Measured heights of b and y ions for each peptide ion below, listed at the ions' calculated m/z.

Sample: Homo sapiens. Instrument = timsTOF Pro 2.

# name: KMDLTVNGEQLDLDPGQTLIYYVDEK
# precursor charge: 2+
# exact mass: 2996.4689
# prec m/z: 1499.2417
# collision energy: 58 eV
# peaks
653.314=100 <y5+>
859.434=48 <b8+>
1143.593=55 <y9+>
1229.620=38 <b11+>
1344.646=41 <b12+>
1457.730=9 <b13+>
1572.757=73 <b14+>
$$$$

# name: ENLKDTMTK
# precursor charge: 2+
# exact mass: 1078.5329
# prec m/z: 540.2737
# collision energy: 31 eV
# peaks
248.160=7 <y2+>
357.177=66 <b3+>
480.249=42 <y4+>
595.276=100 <y5+>
600.299=61 <b5+>
701.346=36 <b6+>
723.371=60 <y6+>
832.387=56 <b7+>
836.455=50 <y7+>
933.435=18 <b8+>
950.498=14 <y8+>
$$$$

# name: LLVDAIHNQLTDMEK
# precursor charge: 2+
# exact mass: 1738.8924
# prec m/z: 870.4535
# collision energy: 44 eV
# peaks
276.155=54 <y2+>
407.196=99 <y3+>
441.271=100 <b4+>
512.308=55 <b5+>
522.223=49 <y4+>
623.271=64 <y5+>
625.392=63 <b6+>
736.355=96 <y6+>
762.451=75 <b7+>
864.413=72 <y7+>
876.494=44 <b8+>
978.456=66 <y8+>
1115.515=86 <y9+>
1218.684=46 <b11+>
1228.599=26 <y10+>
1299.636=28 <y11+>
1414.663=33 <y12+>
1513.732=12 <y13+>
$$$$

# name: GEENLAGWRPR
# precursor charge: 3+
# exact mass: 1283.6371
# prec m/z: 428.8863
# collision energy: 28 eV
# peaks
307.680=98 <y4++>
336.190=100 <y5++>
428.251=93 <y7++>
485.272=65 <y8++>
549.794=87 <y9++>
614.315=9 <y10++>
671.374=51 <y5+>
742.411=63 <y6+>
$$$$